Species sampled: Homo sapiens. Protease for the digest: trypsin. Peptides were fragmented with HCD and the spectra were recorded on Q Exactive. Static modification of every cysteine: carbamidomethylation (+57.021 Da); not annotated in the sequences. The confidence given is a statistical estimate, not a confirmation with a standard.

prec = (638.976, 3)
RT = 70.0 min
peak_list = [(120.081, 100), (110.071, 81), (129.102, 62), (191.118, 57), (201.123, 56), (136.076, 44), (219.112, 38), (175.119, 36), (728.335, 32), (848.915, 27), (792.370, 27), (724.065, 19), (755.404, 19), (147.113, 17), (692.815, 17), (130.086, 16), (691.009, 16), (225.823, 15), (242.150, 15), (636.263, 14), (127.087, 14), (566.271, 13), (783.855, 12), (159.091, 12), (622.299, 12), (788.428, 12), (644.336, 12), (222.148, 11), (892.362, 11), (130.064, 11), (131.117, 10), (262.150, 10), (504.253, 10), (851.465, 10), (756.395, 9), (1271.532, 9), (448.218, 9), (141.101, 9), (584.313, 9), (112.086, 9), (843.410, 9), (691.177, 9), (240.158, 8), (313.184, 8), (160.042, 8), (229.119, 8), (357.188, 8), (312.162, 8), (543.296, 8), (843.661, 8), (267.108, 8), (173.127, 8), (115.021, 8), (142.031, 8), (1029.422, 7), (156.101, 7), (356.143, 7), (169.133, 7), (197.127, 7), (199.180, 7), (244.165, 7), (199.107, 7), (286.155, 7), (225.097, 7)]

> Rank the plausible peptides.
  AFLQAILEHEEQDESR [near certain, 99%]

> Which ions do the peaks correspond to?
120.081 imm(F), 110.071 imm(H), 191.118 a2+, 219.112 b2+, 175.119 y1+, 728.335 y12++, 848.915 y14++, 792.370 y13++, 692.815 y11++, 242.150 internal-LQ, 566.271 y14+++, 783.855 y13-NH3++, 892.362 y7+, 262.150 y2+, 1271.532 y10+, 112.086 imm(R-NH3), 313.184 internal-LQA, 267.108 internal-EH, 1029.422 y8+